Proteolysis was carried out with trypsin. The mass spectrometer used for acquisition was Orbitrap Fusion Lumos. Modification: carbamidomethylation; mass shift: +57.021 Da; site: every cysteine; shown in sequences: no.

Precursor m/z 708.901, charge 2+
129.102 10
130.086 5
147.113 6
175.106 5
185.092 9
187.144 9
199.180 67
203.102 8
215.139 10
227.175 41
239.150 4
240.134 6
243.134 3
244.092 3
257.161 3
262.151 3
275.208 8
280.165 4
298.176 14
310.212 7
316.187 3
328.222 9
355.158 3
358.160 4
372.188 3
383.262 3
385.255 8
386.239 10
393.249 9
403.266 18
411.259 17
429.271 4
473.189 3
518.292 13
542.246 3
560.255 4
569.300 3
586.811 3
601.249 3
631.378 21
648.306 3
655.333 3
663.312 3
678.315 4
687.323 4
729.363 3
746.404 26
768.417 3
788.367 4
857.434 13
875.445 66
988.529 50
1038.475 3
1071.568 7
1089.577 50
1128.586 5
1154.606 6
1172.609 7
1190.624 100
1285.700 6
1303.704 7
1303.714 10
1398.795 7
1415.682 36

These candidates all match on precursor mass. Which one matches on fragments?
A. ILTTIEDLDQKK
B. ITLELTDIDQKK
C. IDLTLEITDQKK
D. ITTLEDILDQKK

Pick A, ILTTIEDLDQKK. Looking at matched b and y ions, we get 14 for A, 10 for B, 5 for C and 10 for D.

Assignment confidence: 0.99
Fragment annotation: 129.10 -> y1-H2O | 130.09 -> y1-NH3 | 147.11 -> y1 | 175.11 -> internal TT-CO | 185.09 -> internal TT-H2O | 187.14 -> internal LT-CO | 199.18 -> a2 | 203.10 -> internal TT | 215.14 -> internal LT | 227.18 -> b2 | 243.13 -> internal IE | 244.09 -> internal DQ | 257.16 -> internal QK | 275.21 -> y2 | 298.18 -> internal LTT-H2O | 310.21 -> b3-H2O | 316.19 -> internal LTT | 328.22 -> b3 | 358.16 -> internal IED | 372.19 -> internal DQK | 385.26 -> y3-H2O | 386.24 -> y3-NH3 | 403.27 -> y3 | 411.26 -> b4-H2O | 429.27 -> b4 | 473.19 -> internal EDLD | 518.29 -> y4 | 586.81 -> y10-H2O^2 | 631.38 -> y5 | 746.40 -> y6 | 768.42 -> b7-H2O | 857.43 -> y7-H2O | 875.45 -> y7 | 988.53 -> y8 | 1071.57 -> y9-H2O | 1089.58 -> y9 | 1172.61 -> y10-H2O | 1190.62 -> y10 | 1285.70 -> y11-H2O | 1303.71 -> y11